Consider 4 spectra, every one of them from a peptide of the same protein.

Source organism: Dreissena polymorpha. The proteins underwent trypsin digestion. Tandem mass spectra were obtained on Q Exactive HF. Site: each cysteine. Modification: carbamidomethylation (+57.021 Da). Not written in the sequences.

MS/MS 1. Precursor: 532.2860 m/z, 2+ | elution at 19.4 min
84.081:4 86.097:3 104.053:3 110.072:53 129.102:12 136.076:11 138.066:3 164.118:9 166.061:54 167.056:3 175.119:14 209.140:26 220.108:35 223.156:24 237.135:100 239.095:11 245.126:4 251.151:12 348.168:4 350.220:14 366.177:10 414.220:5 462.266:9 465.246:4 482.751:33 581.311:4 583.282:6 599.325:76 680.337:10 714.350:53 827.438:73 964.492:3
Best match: VHIDHSLSR [secure]
Assignments: [(175.119, "y1"), (462.266, "y4"), (599.325, "y5"), (714.350, "y6"), (827.438, "y7"), (414.220, "y7++"), (964.492, "y8"), (482.751, "y8++"), (237.135, "b2"), (350.220, "b3"), (465.246, "b4"), (245.126, "y2-NH3"), (581.311, "y5-H2O"), (209.140, "a2"), (223.156, "internal-HI-CO"), (251.151, "internal-HI"), (366.177, "internal-HID"), (86.097, "imm L/I"), (110.072, "imm H")]

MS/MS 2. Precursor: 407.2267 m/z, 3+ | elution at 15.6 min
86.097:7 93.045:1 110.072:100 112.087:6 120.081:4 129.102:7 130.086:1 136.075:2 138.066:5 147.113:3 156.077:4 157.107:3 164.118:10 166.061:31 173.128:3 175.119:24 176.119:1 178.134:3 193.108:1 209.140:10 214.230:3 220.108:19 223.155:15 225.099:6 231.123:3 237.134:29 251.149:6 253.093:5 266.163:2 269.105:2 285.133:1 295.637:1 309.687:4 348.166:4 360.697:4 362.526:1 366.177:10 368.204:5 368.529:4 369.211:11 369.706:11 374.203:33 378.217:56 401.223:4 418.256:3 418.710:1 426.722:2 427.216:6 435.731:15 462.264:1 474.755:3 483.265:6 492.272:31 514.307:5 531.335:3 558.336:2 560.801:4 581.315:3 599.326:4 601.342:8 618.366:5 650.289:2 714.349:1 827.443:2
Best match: VHIDHSLSRR [secure]
Assignments: [(175.119, "y1"), (418.256, "y3"), (531.335, "y4"), (618.366, "y5"), (309.687, "y5++"), (378.217, "y6++"), (435.731, "y7++"), (492.272, "y8++"), (560.801, "y9++"), (374.203, "y9+++"), (237.134, "b2"), (157.107, "y1-H2O"), (514.307, "y4-NH3"), (601.342, "y5-NH3"), (369.211, "y6-H2O++"), (369.706, "y6-NH3++"), (426.722, "y7-H2O++"), (427.216, "y7-NH3++"), (483.265, "y8-H2O++"), (209.140, "a2"), (401.223, "precursor-H2O+++"), (223.155, "internal-HI-CO"), (225.099, "internal-HS"), (251.149, "internal-HI"), (253.093, "internal-DH"), (366.177, "internal-HID"), (86.097, "imm L/I"), (110.072, "imm H"), (112.087, "imm R-NH3")]

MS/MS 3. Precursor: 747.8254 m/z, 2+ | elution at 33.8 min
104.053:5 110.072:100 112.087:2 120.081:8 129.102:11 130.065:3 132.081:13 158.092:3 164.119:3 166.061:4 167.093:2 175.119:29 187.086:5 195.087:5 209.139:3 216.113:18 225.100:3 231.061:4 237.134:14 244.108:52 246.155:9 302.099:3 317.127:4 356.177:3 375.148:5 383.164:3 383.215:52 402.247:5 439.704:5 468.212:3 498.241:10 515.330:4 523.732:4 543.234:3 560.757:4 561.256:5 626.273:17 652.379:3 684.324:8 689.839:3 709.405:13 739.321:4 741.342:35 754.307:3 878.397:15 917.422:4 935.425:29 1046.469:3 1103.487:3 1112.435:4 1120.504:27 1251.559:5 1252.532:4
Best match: GWMGQGHGWDHAR [secure]
Assignments: [(175.119, "y1"), (246.155, "y2"), (383.215, "y3"), (498.241, "y4"), (684.324, "y5"), (741.342, "y6"), (878.397, "y7"), (439.704, "y7++"), (935.425, "y8"), (468.212, "y8++"), (1120.504, "y10"), (560.757, "y10++"), (626.273, "y11++"), (244.108, "b2"), (375.148, "b3"), (754.307, "b7"), (1112.435, "b10"), (158.092, "y1-NH3"), (917.422, "y8-H2O"), (523.732, "y9-NH3++"), (1103.487, "y10-NH3"), (216.113, "a2"), (167.093, "internal-GH-CO"), (195.087, "internal-GH"), (317.127, "internal-MGQ"), (104.053, "imm M"), (110.072, "imm H"), (112.087, "imm R-NH3"), (561.256, "y10++ isotope")]

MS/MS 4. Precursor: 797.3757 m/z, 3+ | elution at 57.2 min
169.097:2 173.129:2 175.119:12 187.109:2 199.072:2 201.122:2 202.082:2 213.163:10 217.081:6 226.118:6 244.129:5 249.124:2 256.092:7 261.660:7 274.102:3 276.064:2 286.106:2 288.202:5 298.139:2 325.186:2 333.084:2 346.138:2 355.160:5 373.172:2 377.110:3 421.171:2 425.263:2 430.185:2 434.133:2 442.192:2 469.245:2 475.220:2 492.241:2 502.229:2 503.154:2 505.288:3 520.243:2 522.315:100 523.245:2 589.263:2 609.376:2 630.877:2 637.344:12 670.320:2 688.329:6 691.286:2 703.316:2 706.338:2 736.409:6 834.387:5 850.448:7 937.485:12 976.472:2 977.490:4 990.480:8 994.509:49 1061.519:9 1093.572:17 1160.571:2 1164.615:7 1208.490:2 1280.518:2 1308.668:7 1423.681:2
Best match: VGSEFSVTCDGSAVGSNVDPHLR [secure]
Assignments: [(175.119, "y1"), (288.202, "y2"), (425.263, "y3"), (522.315, "y4"), (261.660, "y4++"), (637.344, "y5"), (736.409, "y6"), (850.448, "y7"), (937.485, "y8"), (469.245, "y8++"), (994.509, "y9"), (1093.572, "y10"), (1164.615, "y11"), (1308.668, "y13"), (1423.681, "y14"), (244.129, "b3"), (373.172, "b4"), (520.243, "b5"), (706.338, "b7"), (505.288, "y4-NH3"), (977.490, "y9-NH3"), (834.387, "y16-NH3++"), (226.118, "b3-H2O"), (355.160, "b4-H2O"), (502.229, "b5-H2O"), (589.263, "b6-H2O"), (688.329, "b7-H2O"), (1208.490, "b12-H2O"), (492.241, "a5"), (169.097, "internal-SV-H2O"), (173.129, "internal-VT-CO"), (187.109, "internal-SV"), (199.072, "internal-SE-H2O"), (201.122, "internal-VT"), (202.082, "internal-SN"), (217.081, "internal-SE"), (256.092, "internal-GSE-H2O"), (274.102, "internal-GSE"), (276.064, "internal-CD"), (333.084, "internal-CDG"), (377.110, "internal-TCD"), (421.171, "internal-GSEF"), (434.133, "internal-TCDG")]

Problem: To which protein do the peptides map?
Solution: Ig-like domain-containing protein (DPMN_161656, A0A9D4EQ48).

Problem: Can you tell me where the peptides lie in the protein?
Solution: VGSEFSVTCDGSAVGSNVDPHLR (36-58), VHIDHSLSR (76-84), VHIDHSLSRR (76-85), GWMGQGHGWDHAR (106-118).

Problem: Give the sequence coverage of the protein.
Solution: The covered part amounts to 46 of 267 residues (17%).